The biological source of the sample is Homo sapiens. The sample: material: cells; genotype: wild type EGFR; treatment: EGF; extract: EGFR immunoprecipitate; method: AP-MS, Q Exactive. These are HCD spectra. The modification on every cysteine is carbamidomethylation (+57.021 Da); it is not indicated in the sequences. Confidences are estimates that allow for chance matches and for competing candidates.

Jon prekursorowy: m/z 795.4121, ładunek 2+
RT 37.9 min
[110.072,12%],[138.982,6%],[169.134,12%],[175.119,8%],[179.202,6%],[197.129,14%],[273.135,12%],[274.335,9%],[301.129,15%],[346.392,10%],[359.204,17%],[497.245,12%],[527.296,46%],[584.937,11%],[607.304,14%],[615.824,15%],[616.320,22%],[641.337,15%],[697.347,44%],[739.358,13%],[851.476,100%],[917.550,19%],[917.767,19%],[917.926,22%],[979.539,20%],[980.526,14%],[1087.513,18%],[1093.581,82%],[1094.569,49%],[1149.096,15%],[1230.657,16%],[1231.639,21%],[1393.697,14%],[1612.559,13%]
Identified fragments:
y1 175.119
y3 359.204
y5 527.296
y6 641.337
y8 851.476
y9 979.539
y10 1093.581
y11 1230.657
y11^2+ 615.824
y12 1393.697
y12^2+ 697.347
b2 197.129
b4 497.245
b6 739.358
b11 1231.639
b11^2+ 616.320
b11-H2O^2+ 607.304
a2 169.134
YH-CO internal 273.135
YH internal 301.129
imm. H 110.072
Possible sequences:
  PVYHNQPLNPAPSR, 0.99
Molecular formula: C71H108N22O20
Error: -0.9 ppm
Explained intensity: 71%
Backbone bonds with an ion: 9 of 13
Precursor neutral mass: 1588.810 Da